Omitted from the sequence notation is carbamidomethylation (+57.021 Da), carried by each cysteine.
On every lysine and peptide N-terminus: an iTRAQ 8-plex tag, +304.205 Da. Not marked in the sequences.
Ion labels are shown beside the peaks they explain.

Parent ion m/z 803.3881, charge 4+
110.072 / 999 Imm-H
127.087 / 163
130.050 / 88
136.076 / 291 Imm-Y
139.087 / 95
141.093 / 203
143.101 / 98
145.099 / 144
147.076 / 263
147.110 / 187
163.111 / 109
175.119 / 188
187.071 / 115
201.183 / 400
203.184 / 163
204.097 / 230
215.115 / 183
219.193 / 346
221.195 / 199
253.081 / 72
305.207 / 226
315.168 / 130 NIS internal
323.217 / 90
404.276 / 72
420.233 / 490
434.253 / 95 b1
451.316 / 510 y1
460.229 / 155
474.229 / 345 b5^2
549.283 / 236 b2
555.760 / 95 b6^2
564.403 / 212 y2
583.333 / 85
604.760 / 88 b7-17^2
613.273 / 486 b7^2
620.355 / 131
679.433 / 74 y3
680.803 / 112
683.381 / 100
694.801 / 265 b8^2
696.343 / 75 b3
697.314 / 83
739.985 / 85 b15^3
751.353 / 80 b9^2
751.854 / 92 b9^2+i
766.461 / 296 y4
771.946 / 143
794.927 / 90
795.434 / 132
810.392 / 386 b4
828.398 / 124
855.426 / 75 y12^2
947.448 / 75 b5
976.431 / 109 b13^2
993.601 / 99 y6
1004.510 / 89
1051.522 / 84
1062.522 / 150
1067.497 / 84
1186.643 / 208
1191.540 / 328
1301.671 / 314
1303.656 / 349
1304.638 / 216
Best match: EDFNHYDYIFGMDHENISDIK - firm, 99%
PTMs: only the fixed ones
Formula: C130[13C]14H208N34[15N]2O45S
Monoisotopic mass: 3209.5225 Da
Protein: Low molecular weight phosphotyrosine protein phosphatase (C7M84_015444, A0A3R7LWP6)
Organism: Penaeus vannamei
Observed mass: 3209.523 Da
Stretches of unproven order: F10-D13, H14-E15, N16-I17

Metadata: Taxon: Penaeus vannamei. Experimental condition: material: hepatopancreas; treatment: white spot syndrome virus infection; time: 12 h post infection. The proteins had been digested by trypsin. What were the spectra measured on? Q Exactive HF.